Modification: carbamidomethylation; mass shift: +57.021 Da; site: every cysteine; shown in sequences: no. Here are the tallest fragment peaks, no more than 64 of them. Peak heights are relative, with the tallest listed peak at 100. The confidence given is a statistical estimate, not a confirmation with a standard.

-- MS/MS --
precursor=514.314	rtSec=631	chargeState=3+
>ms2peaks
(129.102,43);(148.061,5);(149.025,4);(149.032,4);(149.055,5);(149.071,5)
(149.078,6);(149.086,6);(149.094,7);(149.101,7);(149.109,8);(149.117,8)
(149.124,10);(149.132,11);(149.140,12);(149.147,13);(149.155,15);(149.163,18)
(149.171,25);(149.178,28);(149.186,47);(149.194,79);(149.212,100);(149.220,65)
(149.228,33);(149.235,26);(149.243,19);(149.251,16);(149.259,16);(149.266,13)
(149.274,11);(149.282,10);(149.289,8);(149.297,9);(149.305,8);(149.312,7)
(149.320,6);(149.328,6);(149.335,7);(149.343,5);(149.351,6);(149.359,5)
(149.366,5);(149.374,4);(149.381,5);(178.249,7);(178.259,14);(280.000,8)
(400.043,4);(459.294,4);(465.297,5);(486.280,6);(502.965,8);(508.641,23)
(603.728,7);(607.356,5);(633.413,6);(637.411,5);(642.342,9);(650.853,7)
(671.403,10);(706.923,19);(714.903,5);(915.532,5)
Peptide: KAKNLAKIRNKQE (good, 90%)
Chemical formula: C66H121N23O19
Theoretical neutral mass: 1539.9209 Da
Intensity explained: 8%
Protein's organism: Homo sapiens
Neutral mass: 1539.920 Da
Stretches of unproven order: N4-A6, K7-K11
Peak annotations:
ion	m/z
y1	148.06
y7	915.53
y10(2+)	607.36
y11(2+)	671.40
y12(2+)	706.92
b11(2+)	633.41
prec-NH3(3+)	508.64

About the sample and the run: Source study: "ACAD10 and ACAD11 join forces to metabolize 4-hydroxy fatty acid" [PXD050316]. The sample material stems from Homo sapiens. Experimental condition: material: cell lysate affinity pull-down; extract: anti-HA pull-down. The proteins were cleaved with Glu-C. Instrument: Orbitrap Fusion Lumos; fragmentation: HCD.